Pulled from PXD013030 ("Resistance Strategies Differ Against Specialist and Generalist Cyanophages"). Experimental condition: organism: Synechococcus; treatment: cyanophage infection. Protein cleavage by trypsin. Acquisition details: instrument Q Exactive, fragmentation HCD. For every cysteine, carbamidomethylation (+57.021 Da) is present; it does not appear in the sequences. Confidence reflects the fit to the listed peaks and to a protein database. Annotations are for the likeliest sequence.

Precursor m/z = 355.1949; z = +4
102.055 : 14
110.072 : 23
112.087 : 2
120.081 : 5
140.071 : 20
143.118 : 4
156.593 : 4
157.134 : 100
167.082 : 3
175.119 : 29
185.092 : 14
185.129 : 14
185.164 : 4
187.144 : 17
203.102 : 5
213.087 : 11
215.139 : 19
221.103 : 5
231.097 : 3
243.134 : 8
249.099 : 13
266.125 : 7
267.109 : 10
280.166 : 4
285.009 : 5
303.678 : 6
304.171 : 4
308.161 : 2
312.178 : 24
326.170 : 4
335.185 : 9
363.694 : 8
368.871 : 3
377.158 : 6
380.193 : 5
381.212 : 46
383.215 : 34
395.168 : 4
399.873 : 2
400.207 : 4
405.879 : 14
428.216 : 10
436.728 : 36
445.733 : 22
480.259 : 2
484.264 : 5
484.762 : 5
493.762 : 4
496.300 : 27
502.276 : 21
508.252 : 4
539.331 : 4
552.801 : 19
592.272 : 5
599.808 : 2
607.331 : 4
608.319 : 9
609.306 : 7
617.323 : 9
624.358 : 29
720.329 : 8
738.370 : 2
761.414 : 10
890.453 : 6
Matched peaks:
ion	m/z
y1 +R	175.119
y2 +H	312.178
y2^2	156.593
y3 +A	383.215
y4 +L	496.300
y5 +Q	624.358
y6 +H	761.414
y6^2	381.212
y7 +E	890.453
y7^2	445.733
y8^2 +L	502.276
y8^3	335.185
y9^2 +T	552.801
y9^3	368.871
y10^2 +E	617.323
b2 +AI	185.129
y5-NH3	607.331
y5-NH3^2	304.171
y7-H2O^2	436.728
y8-NH3^2	493.762
y10-H2O^2	608.319
a2	157.134
TL-CO internal	187.144
ET-CO internal	203.102
ET-H2O internal	213.087
TL internal	215.139
ET internal	231.097
IE internal	243.134
EH-H2O internal	249.099
HQ internal	266.125
EH internal	267.109
EHQ-H2O internal	377.158
LEH internal	380.193
EHQ internal	395.168
LEHQ internal	508.252
imm. E	102.055
imm. H	110.072
imm. R-NH3	112.087
Peptide matches:
* AIETLEHQLAHR (near certain, 99%)
PTMs: none
Formula: C61H100N20O19
Monoisotopic mass: 1416.7474 Da
Explained intensity: 80%
Cleavages seen: 10 of 11
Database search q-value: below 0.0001
Stretches of unproven order: A1-I2